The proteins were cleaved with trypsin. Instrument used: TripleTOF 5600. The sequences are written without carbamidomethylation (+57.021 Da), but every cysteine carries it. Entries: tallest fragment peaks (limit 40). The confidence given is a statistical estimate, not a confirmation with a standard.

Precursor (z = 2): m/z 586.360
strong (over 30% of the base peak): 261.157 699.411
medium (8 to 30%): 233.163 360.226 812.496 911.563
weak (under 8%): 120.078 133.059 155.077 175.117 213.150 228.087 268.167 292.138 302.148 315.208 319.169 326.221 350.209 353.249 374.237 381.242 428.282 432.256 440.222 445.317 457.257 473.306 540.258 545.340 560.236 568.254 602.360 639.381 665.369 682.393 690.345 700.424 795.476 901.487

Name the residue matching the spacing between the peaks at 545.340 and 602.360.
The peaks are 57.020 apart, matching glycine (G) with residue mass 57.021.

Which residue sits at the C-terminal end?
R = arginine.

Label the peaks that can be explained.
imm(F) 120.078
y1 175.117
a2 233.163
b2 261.157
int. LPG 268.167
y3-NH3 302.148
y3 319.169
y7++ 350.209
b3 360.226
y4 432.256
a4 445.317
b4 473.306
y5 545.340
y6 602.360
y7-NH3 682.393
y7 699.411
y8-NH3 795.476
y8 812.496
y9 911.563

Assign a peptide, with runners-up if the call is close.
{"FLVLPGLISGR": "99%"}

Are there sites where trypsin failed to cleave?
It has none.